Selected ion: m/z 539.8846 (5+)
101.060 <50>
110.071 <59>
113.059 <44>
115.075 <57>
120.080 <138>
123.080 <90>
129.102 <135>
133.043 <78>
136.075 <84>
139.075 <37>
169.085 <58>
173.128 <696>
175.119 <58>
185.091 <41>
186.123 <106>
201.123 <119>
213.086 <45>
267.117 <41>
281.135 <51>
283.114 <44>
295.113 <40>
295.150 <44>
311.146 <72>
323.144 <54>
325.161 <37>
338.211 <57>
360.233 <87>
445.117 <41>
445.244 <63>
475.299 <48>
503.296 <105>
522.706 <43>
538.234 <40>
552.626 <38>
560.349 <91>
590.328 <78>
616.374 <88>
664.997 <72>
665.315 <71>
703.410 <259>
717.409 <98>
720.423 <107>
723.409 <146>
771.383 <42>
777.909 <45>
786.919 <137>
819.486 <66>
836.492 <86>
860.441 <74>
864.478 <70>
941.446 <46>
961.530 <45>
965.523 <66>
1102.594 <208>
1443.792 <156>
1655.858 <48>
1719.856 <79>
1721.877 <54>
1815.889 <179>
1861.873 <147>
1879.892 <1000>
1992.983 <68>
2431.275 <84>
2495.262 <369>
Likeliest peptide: SLGKFGIIC[+57.0215]M[+15.9949]EDLIHEIYTVGKR, probability 99%
Formula: C120H195N31O35S2; Error: -0.3 ppm; Cleavages seen: 14 of 22; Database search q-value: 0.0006
Fragment annotation:
101.060 <50> <?>
110.071 <59> <H immonium>
113.059 <44> <?>
115.075 <57> <?>
120.080 <138> <F immonium>
123.080 <90> <?>
129.102 <135> <?>
133.043 <78> <C(cam) immonium>
136.075 <84> <Y immonium>
139.075 <37> <?>
169.085 <58> <?>
173.128 <696> <a2>
175.119 <58> <y1>
185.091 <41> <?>
186.123 <106> <internal GK>
201.123 <119> <b2>
213.086 <45> <?>
267.117 <41> <?>
281.135 <51> <?>
283.114 <44> <?>
295.113 <40> <?>
295.150 <44> <?>
311.146 <72> <?>
323.144 <54> <?>
325.161 <37> <?>
338.211 <57> <?>
360.233 <87> <y3>
445.117 <41> <?>
445.244 <63> <?>
475.299 <48> <?>
503.296 <105> <?>
522.706 <43> <?>
538.234 <40> <?>
552.626 <38> <?>
560.349 <91> <y5>
590.328 <78> <b6>
616.374 <88> <?>
664.997 <72> <y16 3+>
665.315 <71> <?>
703.410 <259> <b7>
717.409 <98> <?>
720.423 <107> <?>
723.409 <146> <y6>
771.383 <42> <?>
777.909 <45> <y13-H2O 2+>
786.919 <137> <y13 2+>
819.486 <66> <?>
836.492 <86> <y7>
860.441 <74> <y14 2+>
864.478 <70> <?>
941.446 <46> <?>
961.530 <45> <?>
965.523 <66> <y8>
1102.594 <208> <y9>
1443.792 <156> <y12>
1655.858 <48> <y14-CH4SO>
1719.856 <79> <y14>
1721.877 <54> <?>
1815.889 <179> <y15-CH4SO>
1861.873 <147> <y15-H2O>
1879.892 <1000> <y15>
1992.983 <68> <y16>
2431.275 <84> <y21-CH4SO>
2495.262 <369> <y21>

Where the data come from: The study covers Homo sapiens and Mus musculus. Conditions of this sample: method: HCD, Orbitrap MS/MS peak list (MaxQuant). Protease used: trypsin. The peak lists were processed by MaxQuant, which moves fragments of known charge to their 1+ m/z.